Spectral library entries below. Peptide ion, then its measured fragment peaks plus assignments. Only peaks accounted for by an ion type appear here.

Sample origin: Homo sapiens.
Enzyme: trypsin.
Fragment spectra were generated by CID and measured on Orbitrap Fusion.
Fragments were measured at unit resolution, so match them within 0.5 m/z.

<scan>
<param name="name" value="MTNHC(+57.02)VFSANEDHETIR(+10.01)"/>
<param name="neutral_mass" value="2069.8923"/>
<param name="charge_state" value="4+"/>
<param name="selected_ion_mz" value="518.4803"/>
<mass>743.2 714.4 664.9 647.3 613.8 591.4 547.7 512.1 445.8 443.7</mass>
<ab>9 7 96 70 46 100 11 21 17 27</ab>
<annotation>"b6" "y12++" "y11++" "y16+++ or y5-H2O" "y15+++" "y10++" "y9++" "y8++" "b7++" "y11+++"</annotation>
</scan>
Estimated confidence: 99%

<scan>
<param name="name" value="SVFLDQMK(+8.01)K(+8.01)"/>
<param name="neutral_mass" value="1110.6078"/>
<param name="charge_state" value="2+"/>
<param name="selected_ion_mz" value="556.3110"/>
<mass>925.4 778.4 665.3 550.0 547.0 544.3 513.0 463.3</mass>
<ab>41 14 33 59 100 39 12 72</ab>
<annotation>"y7" "y6" "y5" "y4" "precursor-H2O++" "b5-H2O" "y8++" "y7++"</annotation>
</scan>
Estimated confidence: 99%